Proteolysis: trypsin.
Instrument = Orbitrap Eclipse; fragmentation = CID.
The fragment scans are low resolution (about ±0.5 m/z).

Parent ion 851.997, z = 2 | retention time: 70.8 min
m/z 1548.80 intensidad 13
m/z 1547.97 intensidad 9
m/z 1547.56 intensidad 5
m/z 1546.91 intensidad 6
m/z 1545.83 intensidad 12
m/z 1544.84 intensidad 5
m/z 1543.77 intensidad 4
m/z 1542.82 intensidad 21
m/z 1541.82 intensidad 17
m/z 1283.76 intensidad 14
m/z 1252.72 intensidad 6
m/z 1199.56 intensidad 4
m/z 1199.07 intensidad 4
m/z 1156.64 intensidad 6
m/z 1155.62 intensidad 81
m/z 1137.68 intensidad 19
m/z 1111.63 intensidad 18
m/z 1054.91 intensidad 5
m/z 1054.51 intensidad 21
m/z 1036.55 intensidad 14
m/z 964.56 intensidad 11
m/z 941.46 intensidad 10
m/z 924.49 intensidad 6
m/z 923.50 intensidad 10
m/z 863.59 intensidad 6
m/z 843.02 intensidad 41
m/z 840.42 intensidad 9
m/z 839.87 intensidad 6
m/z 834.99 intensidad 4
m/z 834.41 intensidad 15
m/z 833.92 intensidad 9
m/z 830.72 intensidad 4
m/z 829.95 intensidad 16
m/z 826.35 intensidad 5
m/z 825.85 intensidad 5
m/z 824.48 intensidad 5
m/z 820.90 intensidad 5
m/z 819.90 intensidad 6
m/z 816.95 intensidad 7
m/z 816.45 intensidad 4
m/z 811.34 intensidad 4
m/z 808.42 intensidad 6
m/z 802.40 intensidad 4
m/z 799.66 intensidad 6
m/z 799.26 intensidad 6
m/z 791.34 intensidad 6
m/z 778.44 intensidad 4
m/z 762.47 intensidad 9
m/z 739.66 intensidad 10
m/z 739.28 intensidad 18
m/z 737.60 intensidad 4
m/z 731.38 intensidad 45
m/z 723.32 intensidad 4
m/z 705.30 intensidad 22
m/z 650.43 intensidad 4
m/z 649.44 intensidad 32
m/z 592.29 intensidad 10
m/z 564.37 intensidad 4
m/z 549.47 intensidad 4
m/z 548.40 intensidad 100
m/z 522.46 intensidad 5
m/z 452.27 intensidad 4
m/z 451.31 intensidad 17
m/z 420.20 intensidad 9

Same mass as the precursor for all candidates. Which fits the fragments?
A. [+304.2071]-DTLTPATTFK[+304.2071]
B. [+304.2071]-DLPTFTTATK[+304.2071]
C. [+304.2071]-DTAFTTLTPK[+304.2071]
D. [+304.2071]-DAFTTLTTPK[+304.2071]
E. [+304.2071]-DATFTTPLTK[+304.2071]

C
Matched b and y ions: 5 for A, 6 for B, 16 for C, 12 for D and 12 for E.

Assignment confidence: 0.99
Peak labels:
- 420.20: b1
- 451.31: y1
- 452.27: y1 M+1
- 548.40: y2
- 549.47: y2 M+1
- 564.37: a3
- 592.29: b3
- 649.44: y3
- 650.43: y3 M+1
- 739.28: b4
- 762.47: y4
- 840.42: b5
- 843.02: p-H2O++
- 863.59: y5
- 923.50: b6-H2O
- 924.49: b6-H2O M+1
- 941.46: b6
- 964.56: y6
- 1036.55: b7-H2O
- 1054.51: b7
- 1111.63: y7
- 1137.68: b8-H2O
- 1155.62: b8
- 1156.64: b8 M+1
- 1252.72: b9
- 1283.76: y9